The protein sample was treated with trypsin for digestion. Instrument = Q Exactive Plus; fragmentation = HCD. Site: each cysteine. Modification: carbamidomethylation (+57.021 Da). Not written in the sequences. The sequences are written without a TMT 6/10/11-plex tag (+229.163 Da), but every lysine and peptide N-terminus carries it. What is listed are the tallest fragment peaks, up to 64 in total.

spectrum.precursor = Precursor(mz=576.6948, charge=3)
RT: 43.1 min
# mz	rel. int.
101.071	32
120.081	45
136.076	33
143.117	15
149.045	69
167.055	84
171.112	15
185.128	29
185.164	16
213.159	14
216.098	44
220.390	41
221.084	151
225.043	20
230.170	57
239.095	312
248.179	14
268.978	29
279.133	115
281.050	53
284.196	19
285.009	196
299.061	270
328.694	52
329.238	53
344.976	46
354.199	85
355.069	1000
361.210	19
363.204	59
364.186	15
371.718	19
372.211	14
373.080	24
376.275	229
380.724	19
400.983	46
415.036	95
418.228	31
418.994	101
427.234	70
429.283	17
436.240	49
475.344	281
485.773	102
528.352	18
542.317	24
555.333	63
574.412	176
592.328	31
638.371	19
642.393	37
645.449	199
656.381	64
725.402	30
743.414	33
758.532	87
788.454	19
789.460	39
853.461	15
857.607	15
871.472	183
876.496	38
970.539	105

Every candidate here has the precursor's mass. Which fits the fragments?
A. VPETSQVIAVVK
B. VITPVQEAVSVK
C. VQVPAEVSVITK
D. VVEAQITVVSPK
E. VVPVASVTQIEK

Final answer: A, VPETSQVIAVVK. b and y ion matches: 12 for A, 3 for B, 2 for C, 2 for D and 2 for E.

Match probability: 99%
Interpreted peaks: 376.275 y1, 475.344 y2, 574.412 y3, 645.449 y4, 758.532 y5, 857.607 y6, 329.238 b1, 555.333 b3, 656.381 b4, 743.414 b5, 871.472 b6, 970.539 b7, 638.371 b4-H2O, 725.402 b5-H2O, 853.461 b6-H2O, 284.196 internal VIA, 101.071 Imm-Q, 230.170 intact tag